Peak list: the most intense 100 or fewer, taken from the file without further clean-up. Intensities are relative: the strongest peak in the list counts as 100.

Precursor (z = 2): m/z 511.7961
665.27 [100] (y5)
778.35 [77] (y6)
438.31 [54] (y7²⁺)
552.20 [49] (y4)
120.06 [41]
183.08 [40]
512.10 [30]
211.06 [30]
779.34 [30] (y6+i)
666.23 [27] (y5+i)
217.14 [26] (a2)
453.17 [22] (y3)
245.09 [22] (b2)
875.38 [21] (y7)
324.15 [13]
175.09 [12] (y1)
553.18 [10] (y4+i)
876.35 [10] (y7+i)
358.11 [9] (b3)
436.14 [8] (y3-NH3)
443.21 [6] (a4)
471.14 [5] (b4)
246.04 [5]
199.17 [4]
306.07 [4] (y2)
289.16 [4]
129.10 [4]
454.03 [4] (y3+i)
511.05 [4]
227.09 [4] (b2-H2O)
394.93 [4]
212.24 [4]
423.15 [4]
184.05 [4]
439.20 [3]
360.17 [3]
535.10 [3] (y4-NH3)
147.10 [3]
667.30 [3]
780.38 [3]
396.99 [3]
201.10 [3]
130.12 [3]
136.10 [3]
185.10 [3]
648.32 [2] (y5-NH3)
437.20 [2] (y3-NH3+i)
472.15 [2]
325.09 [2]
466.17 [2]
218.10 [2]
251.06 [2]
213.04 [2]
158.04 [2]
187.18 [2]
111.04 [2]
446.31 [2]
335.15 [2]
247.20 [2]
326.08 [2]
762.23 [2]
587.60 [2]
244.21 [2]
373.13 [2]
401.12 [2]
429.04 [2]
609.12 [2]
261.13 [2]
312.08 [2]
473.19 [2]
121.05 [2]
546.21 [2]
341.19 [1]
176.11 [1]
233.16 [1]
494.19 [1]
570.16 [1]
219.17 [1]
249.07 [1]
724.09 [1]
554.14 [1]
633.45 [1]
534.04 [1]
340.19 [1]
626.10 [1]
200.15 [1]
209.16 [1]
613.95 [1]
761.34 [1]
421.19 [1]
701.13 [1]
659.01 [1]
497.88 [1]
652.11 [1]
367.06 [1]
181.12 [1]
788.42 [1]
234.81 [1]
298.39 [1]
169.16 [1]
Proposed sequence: FPLLVFMR
Probability: 99%
Alternatives: none found
PTMs: none
Formula: C51H79N11O9S
Theoretical neutral mass: 1021.5783 Da
Error: -0.6 ppm
Bonds covered: 7 of 7
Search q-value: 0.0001
Neutral mass: 1021.578 Da

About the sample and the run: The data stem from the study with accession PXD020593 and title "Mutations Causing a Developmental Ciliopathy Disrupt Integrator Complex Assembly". Species listed for the study: Drosophila melanogaster and Homo sapiens. Experimental condition: strain: S2. Proteins were cut into peptides with trypsin. Instrument: Orbitrap Fusion. The fragment scans are low resolution (about ±0.5 m/z).